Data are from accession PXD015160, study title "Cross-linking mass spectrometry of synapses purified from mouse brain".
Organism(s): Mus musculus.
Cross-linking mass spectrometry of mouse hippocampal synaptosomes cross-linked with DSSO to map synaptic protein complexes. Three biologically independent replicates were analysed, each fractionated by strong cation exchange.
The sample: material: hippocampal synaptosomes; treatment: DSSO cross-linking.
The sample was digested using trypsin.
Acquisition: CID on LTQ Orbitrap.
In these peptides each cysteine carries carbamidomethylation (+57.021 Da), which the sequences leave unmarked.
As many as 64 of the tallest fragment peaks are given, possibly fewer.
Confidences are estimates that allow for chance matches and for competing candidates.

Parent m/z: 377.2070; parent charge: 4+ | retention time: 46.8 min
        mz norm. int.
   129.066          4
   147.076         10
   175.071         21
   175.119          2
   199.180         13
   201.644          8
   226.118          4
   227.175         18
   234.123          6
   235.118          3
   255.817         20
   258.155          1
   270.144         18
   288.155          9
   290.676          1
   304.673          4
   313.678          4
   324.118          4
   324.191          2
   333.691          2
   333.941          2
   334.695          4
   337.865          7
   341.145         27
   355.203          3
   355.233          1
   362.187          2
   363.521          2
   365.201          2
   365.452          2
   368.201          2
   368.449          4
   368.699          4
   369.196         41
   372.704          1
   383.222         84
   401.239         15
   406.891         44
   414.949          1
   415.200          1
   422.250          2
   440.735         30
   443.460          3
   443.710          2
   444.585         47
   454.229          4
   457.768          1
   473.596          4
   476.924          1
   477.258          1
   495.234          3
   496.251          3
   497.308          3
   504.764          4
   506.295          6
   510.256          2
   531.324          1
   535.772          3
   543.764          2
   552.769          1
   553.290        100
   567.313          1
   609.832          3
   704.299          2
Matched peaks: 147.08 is a(2), 175.07 is b(2), 175.12 is y(1), 199.18 is internal-II-CO, 201.64 is y(3)^2+, 226.12 is internal-PQ, 227.18 is internal-II, 235.12 is internal-PH, 255.82 is y(6)^3+, 270.14 is b(3)-H2O, 288.16 is b(3), 333.69 is y(11)^4+, 333.94 is y(11)^4+ isotope, 334.70 is y(5)^2+, 341.15 is internal-PQD, 369.20 is y(9)^3+, 372.70 is prec-H2O^4+, 383.22 is y(6)^2+, 401.24 is b(4), 406.89 is y(10)^3+, 440.74 is y(7)^2+, 444.59 is y(11)^3+, 454.23 is internal-IPQD, 473.60 is y(12)^3+, 496.25 is y(8)-NH3^2+, 504.76 is y(8)^2+, 531.32 is y(4), 543.76 is b(10)-H2O^2+, 552.77 is b(10)^2+, 553.29 is y(9)^2+, 609.83 is y(10)^2+, 704.30 is internal-PQDPHE
Candidate: SSIIPQDPHEVKR (prob. 99%)
Molecular formula: C65H108N20O21
Precursor mass error: -0.6 ppm
Bond coverage: 11 of 12
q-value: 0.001
Protein match: DmX-like protein 2 (Dmxl2, Q8BPN8)
Position in protein: 205-217
Precursor neutral mass: 1504.799 Da